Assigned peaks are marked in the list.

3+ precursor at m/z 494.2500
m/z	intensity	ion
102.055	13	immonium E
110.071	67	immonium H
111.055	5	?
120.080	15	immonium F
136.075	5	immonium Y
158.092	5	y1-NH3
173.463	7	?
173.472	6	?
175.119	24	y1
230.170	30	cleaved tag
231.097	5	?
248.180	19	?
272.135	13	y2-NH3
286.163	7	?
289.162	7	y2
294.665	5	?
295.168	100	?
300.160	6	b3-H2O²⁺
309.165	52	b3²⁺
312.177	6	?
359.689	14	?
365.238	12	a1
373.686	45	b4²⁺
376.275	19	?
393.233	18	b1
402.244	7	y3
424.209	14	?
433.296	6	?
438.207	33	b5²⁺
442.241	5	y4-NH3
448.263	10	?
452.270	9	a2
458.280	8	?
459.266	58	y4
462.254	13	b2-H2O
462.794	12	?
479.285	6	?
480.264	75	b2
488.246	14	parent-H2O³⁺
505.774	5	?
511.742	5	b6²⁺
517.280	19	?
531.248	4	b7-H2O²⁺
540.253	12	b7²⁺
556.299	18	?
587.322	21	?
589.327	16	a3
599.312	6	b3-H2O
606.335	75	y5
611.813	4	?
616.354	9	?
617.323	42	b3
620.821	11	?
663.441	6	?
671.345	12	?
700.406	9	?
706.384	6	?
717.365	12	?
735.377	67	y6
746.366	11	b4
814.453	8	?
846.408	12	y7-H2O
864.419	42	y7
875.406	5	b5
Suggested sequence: (tmt)-YSHEQ(deam)FGLNR [secure]
Formula: C63[13C]4H98N17[15N]O20; Intensity explained: 68%; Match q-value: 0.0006; Protein match: Transketolase (CTHT_0066780, G0SGL7); Organism: Chaetomium thermophilum; Neutral mass: 1479.728 Da; Order not shown by the fragments: none

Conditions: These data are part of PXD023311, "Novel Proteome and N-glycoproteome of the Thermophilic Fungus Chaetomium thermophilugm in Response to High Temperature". Species sampled: Thermochaetoides thermophila. The sample: strain: CGMCC 3.17990; material: mycelium; medium: CCM medium; time: 3 days growth; temperature: 30, 50 and 55 °C mixed in one TMT set; fraction: 13. Peptides were generated by digestion with trypsin. Fragmentation: HCD; instrument: Q Exactive Plus.